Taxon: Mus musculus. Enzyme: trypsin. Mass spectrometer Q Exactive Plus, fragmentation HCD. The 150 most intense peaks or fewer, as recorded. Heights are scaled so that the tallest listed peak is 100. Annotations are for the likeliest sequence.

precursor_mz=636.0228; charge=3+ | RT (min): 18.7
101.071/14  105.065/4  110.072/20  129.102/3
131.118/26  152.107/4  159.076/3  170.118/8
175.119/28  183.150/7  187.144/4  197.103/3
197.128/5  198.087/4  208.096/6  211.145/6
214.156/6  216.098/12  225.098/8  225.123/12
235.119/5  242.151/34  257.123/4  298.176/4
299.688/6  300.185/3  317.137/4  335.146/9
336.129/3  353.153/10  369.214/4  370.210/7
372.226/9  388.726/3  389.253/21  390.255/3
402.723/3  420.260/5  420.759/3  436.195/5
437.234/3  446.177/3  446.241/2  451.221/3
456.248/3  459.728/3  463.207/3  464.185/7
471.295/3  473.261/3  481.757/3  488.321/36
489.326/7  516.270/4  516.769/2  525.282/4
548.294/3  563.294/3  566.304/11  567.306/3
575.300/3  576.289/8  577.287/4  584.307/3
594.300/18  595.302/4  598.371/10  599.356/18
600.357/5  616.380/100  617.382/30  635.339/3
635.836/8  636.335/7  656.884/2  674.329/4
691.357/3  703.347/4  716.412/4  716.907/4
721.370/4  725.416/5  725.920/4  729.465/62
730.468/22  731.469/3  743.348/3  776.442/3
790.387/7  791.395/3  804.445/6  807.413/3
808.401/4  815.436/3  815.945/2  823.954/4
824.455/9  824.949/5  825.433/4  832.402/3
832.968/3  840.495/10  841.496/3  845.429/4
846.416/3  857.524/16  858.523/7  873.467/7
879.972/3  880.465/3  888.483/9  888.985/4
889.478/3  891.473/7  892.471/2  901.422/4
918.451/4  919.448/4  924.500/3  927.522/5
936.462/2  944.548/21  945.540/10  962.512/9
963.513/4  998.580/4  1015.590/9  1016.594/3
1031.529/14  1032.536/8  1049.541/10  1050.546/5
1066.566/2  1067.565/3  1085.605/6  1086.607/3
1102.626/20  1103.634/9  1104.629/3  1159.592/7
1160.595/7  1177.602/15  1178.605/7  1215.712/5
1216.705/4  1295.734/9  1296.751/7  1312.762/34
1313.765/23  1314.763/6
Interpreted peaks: 101.071 [imm Q], 110.072 [imm H], 159.076 [internal SA], 175.119 [y1], 183.150 [internal PL-CO], 197.103 [internal SH-CO], 198.087 [internal QS-H2O], 211.145 [internal PL], 214.156 [a2], 216.098 [internal QS], 225.098 [internal SH], 225.123 [b2-NH3], 235.119 [internal HP], 242.151 [b2], 298.176 [internal PLS], 369.214 [internal PLSA], 370.210 [b3], 372.226 [y2-NH3], 389.253 [y2], 390.255 [y2 isotope], 402.723 [b7 2+], 437.234 [b8-H2O 2+], 446.241 [b8 2+], 456.248 [internal PLSAS], 471.295 [y3-NH3], 481.757 [b9 2+], 488.321 [y3], 489.326 [y3 isotope], 516.270 [b10-H2O 2+], 516.769 [b10-H2O 2+ isotope], 566.304 [a5], 567.306 [a5 isotope], 576.289 [b5-H2O], 584.307 [internal PLSASQ], 594.300 [b5], 595.302 [b5 isotope], 598.371 [y4-H2O], 599.356 [y4-NH3], 600.357 [y4-NH3 isotope], 616.380 [y4], 617.382 [y4 isotope], 656.884 [y11 2+], 674.329 [b6-NH3], 691.357 [b6], 716.412 [y12-H2O 2+], 725.416 [y12 2+], 725.920 [y12 2+ isotope], 729.465 [y5], 730.468 [y5 isotope], 731.469 [y5 2nd isotope], 776.442 [a7], 804.445 [b7], 823.954 [y14-H2O 2+], 824.455 [y14-NH3 2+], 824.949 [y14-NH3 2+ isotope], 832.968 [y14 2+], 840.495 [y6-NH3], 841.496 [y6-NH3 isotope], 857.524 [y6], 858.523 [y6 isotope], 873.467 [b8-H2O], 888.483 [y15-NH3 2+], 888.985 [y15-NH3 2+ isotope], 891.473 [b8], 892.471 [b8 isotope], 927.522 [y7-NH3], 944.548 [y7], 962.512 [b9], 963.513 [b9 isotope], 1015.590 [y8], 1016.594 [y8 isotope], 1031.529 [b10-H2O], 1032.536 [b10-H2O isotope], 1049.541 [b10], 1050.546 [b10 isotope], 1085.605 [y9-NH3], 1086.607 [y9-NH3 isotope], 1102.626 [y9], 1103.634 [y9 isotope], 1104.629 [y9 2nd isotope], 1159.592 [b11-H2O], 1160.595 [b11-H2O isotope], 1177.602 [b11], 1178.605 [b11 isotope], 1215.712 [y10], 1216.705 [y10 isotope], 1295.734 [y11-NH3], 1312.762 [y11], 1313.765 [y11 isotope], 1314.763 [y11 2nd isotope]
Candidate sequences: {"LQQSHPLSASQIQVK[hydroxyisobutyryl]R": "90%"}
Chemical formula: C82H140N26O26
Calculated monoisotopic mass: 1905.0432 Da
Mass error: +1.8 ppm
Explained intensity: 77%
Bonds covered: 14 of 15
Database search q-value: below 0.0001
Organism: Mus musculus
Observed mass: 1905.047 Da
Order taken from the database: L1-Q2